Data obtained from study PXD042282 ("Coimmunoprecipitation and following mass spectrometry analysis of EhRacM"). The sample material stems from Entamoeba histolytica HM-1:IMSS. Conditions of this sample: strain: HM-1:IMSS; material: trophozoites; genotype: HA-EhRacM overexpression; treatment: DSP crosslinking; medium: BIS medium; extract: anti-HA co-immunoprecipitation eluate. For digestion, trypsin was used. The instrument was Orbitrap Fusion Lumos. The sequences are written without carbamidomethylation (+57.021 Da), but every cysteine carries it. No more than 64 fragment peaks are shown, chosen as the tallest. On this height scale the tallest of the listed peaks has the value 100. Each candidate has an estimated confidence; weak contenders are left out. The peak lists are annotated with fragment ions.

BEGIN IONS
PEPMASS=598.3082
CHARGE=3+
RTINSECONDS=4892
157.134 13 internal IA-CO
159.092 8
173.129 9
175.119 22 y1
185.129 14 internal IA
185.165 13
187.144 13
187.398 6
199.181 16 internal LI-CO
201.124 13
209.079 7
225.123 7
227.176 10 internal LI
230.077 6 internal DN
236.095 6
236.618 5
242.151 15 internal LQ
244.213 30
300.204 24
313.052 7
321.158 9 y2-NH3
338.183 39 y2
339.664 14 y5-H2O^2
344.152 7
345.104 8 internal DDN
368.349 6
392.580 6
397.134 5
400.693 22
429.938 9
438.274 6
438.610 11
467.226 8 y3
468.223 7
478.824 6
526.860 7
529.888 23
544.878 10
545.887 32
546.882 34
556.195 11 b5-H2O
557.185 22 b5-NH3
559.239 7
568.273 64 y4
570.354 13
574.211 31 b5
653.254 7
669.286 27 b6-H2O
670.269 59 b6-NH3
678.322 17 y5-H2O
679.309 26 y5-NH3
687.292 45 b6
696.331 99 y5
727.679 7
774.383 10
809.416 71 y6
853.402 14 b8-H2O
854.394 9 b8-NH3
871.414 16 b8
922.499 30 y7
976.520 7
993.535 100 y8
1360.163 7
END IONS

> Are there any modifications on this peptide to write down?
None to report.

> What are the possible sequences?
  QTDDNLIALLQTEYR - 0.99

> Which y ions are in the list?
y1, y2, y3, y4, y5, y6, y7 and y8.

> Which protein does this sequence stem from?
WW domain-containing protein (EHI_069220, C4LWL0), residues 602 to 616.

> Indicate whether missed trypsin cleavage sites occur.
No missed sites.

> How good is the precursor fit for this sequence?
The deviation from the calculated m/z of 598.3074 is +1.4 ppm.